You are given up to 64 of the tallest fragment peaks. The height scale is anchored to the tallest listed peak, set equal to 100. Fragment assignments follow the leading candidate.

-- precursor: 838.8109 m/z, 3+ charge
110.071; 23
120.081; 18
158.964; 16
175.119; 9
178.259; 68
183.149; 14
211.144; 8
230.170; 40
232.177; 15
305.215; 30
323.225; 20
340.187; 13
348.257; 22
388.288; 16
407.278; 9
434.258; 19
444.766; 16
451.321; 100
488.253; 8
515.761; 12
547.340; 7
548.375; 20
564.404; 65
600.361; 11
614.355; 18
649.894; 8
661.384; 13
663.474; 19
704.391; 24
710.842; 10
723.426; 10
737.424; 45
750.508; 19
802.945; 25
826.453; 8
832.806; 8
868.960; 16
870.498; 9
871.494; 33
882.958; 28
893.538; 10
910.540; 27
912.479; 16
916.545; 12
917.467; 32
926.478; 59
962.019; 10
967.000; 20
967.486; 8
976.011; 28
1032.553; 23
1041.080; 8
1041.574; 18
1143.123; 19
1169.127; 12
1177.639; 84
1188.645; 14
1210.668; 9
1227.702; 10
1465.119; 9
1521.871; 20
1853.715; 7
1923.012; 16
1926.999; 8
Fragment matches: y1 = 451.321, y2 = 564.404, y3 = 663.474, y4 = 750.508, y5 = 910.540, y6 = 1041.574, y7 = 1188.645, y15^2 = 1041.080, b1 = 434.258, b2 = 547.340, b3 = 661.384, b5^2 = 444.766, b8 = 1227.702, b8^2 = 614.355, b10^2 = 737.424, b11^2 = 802.945, b12^2 = 882.958, b13^2 = 926.478, b14^2 = 976.011, b15^2 = 1032.553, b5-17 = 871.494, b8-17 = 1210.668, b13-18^2 = 917.467, b14-18^2 = 967.000, precursor-18^3 = 832.806, int(PL-28) = 183.149, int(PL) = 211.144, int(PLE) = 340.187, immonium F = 120.081, cleaved tag = 305.215
First choice: (tmtpro)-ELNARPLEVFMC(cam)SVLK(tmtpro)
Match confidence: firm
Mods: a TMTpro tag on the N-terminus, carbamidomethylation on C12 and a TMTpro tag on K16
Formula: C100[13C]14H190N24[15N]4O30S2
Theoretical neutral mass: 2513.3995 Da
Matched intensity: 55%
Bonds covered: 12 of 15
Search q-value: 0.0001
Observed mass: 2513.411 Da

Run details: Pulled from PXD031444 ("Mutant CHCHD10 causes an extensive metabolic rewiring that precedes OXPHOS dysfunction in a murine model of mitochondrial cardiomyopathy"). The origin of the sample is Mus musculus. Experimental condition: material: heart. The digestion used trypsin. The mass spectrometer used was Orbitrap Fusion Lumos, with HCD as the fragmentation method.